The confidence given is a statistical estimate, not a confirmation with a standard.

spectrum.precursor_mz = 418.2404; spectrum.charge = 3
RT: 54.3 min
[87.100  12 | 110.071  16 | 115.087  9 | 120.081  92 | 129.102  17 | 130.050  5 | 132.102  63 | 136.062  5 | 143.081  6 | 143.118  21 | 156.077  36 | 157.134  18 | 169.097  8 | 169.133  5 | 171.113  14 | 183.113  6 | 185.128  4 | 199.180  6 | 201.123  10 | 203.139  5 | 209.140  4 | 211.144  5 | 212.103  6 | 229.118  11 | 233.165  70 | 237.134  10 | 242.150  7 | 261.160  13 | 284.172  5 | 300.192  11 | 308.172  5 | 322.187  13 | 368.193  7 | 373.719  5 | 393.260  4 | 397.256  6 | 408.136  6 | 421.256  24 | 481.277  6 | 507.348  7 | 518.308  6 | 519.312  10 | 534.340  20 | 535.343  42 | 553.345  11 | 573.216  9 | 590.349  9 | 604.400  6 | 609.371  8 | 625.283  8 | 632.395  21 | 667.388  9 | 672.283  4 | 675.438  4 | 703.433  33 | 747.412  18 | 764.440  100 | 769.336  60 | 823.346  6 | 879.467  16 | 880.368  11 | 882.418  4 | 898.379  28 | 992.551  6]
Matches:
1. FIIDPNGVIKH - 99%
Modifications: none | Formula: C59H93N15O15 | Precursor error: +1.4 ppm | Explained intensity: 41% | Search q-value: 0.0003 | Species: Homo sapiens | Order not shown by the fragments: F1-I2, G7-V8
Fragment ions:
[87.100  12 (unassigned) | 110.071  16 (immonium H) | 115.087  9 (unassigned) | 120.081  92 (immonium F) | 129.102  17 (unassigned) | 130.050  5 (unassigned) | 132.102  63 (unassigned) | 136.062  5 (unassigned) | 143.081  6 (unassigned) | 143.118  21 (unassigned) | 156.077  36 (y(1)) | 157.134  18 (unassigned) | 169.097  8 (unassigned) | 169.133  5 (unassigned) | 171.113  14 (unassigned) | 183.113  6 (unassigned) | 185.128  4 (unassigned) | 199.180  6 (unassigned) | 201.123  10 (unassigned) | 203.139  5 (unassigned) | 209.140  4 (unassigned) | 211.144  5 (unassigned) | 212.103  6 (unassigned) | 229.118  11 (unassigned) | 233.165  70 (a(2)) | 237.134  10 (unassigned) | 242.150  7 (unassigned) | 261.160  13 (b(2)) | 284.172  5 (y(2)) | 300.192  11 (unassigned) | 308.172  5 (unassigned) | 322.187  13 (unassigned) | 368.193  7 (internal-PNGV) | 373.719  5 (unassigned) | 393.260  4 (unassigned) | 397.256  6 (y(3)) | 408.136  6 (unassigned) | 421.256  24 (unassigned) | 481.277  6 (internal-PNGVI) | 507.348  7 (unassigned) | 518.308  6 (unassigned) | 519.312  10 (unassigned) | 534.340  20 (unassigned) | 535.343  42 (unassigned) | 553.345  11 (y(5)) | 573.216  9 (unassigned) | 590.349  9 (unassigned) | 604.400  6 (unassigned) | 609.371  8 (internal-PNGVIK) | 625.283  8 (unassigned) | 632.395  21 (unassigned) | 667.388  9 (y(6)) | 672.283  4 (unassigned) | 675.438  4 (unassigned) | 703.433  33 (unassigned) | 747.412  18 (y(7)-NH3) | 764.440  100 (y(7)) | 769.336  60 (unassigned) | 823.346  6 (unassigned) | 879.467  16 (y(8)) | 880.368  11 (unassigned) | 882.418  4 (unassigned) | 898.379  28 (unassigned) | 992.551  6 (y(9))]

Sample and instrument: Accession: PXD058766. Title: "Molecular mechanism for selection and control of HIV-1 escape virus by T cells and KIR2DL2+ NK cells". The study covers Homo sapiens and Human immunodeficiency virus 1. Conditions of this sample: strain: CD4.221-C*12:02; material: B lymphoblastoid cells; treatment: HIV-1 NL4-3 PolV472A infection; genotype: virus Pol V472A mutant; time: 3 days post infection; extract: HLA class I peptides (W6/32 immunoprecipitation); fraction: even fraction pool. Protease treatment was omitted before the peptides were measured. Instrument of acquisition: Q Exactive HF.